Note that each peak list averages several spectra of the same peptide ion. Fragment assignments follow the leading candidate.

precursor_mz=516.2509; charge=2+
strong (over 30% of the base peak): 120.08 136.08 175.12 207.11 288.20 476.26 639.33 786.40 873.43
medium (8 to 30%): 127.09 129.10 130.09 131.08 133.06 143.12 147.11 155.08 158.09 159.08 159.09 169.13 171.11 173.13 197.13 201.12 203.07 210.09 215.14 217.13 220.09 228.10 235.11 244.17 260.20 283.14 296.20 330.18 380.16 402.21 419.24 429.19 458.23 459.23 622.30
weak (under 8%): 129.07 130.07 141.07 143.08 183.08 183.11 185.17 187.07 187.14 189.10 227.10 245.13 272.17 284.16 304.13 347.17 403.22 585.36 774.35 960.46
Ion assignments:
ion	m/z
y(1)+	175.12
y(3)+	419.24
y(4)+	476.26
y(5)+	639.33
y(6)+	786.40
y(7)+	873.43
y(8)+	960.46
b(2)+	159.08
y(1)-NH3+	158.09
y(3)-NH3+	402.21
y(4)-NH3+	459.23
y(5)-NH3+	622.30
b(2)-H2O+	141.07
b(3)-H2O+	228.10
a(2)+	131.08
GP-CO internal	127.09
GP internal	155.08
SF-CO internal	207.11
PF-CO internal	217.13
SF internal	235.11
PF internal	245.13
imm. F	120.08
imm. Y	136.08
y(3)-NH3+ isotope	403.22
Interpretation: ASSFYGPFR
Confidence: near certain
Elemental formula: C49H66N12O13
Matched intensity: 58%
Protein: Delta-aminolevulinic acid dehydratase (hemB, P0ACB2)
Position in protein: 197-205
Protein's organism: Escherichia coli
Order not shown by the fragments: P7-F8

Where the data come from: The sample was prepared from Escherichia coli. Fragmented using HCD.